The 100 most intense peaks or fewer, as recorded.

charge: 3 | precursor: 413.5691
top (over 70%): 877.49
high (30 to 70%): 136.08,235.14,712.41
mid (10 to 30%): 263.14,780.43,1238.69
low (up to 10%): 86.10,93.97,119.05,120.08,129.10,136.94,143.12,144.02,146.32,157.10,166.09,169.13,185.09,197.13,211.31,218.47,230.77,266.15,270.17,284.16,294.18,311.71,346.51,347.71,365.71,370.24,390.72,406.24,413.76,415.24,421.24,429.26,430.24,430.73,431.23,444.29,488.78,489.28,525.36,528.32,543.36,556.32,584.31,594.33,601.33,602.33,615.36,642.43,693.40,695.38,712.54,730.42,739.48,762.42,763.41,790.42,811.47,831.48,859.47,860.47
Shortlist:
1) VYVPSVRGSKF: firm
Formula: C58H91N15O15
Error: +2.9 ppm
Matched intensity: 76%
Backbone bonds with an ion: 7 of 10
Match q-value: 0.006
Observed mass: 1237.685 Da
Annotation:
ion	m/z
immonium F	120.08
immonium Y	136.08
internal PS-CO	157.10
y1	166.09
internal VP-CO	169.13
internal PS	185.09
internal VP	197.13
a2	235.14
b2	263.14
internal VPS-H2O	266.15
internal VPS	284.16
y2	294.18
y7++	390.72
internal RGSK	429.26
y8-H2O++	430.24
y8-NH3++	430.73
y9++	488.78
y9++ iso1	489.28
internal PSVRGS	584.31
y5	594.33
y6	693.40
y7-H2O	762.42
y7-NH3	763.41
y7	780.43
y8-NH3	860.47
y8	877.49
precursor	1238.69

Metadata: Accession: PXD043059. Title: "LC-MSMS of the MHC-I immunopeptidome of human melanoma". The sample analysed here came from Homo sapiens. Recorded for this sample: extract: MHC class I immunoprecipitated peptides. Data were acquired on peptides that had not been treated with a protease. The measurements were made on orbitrap.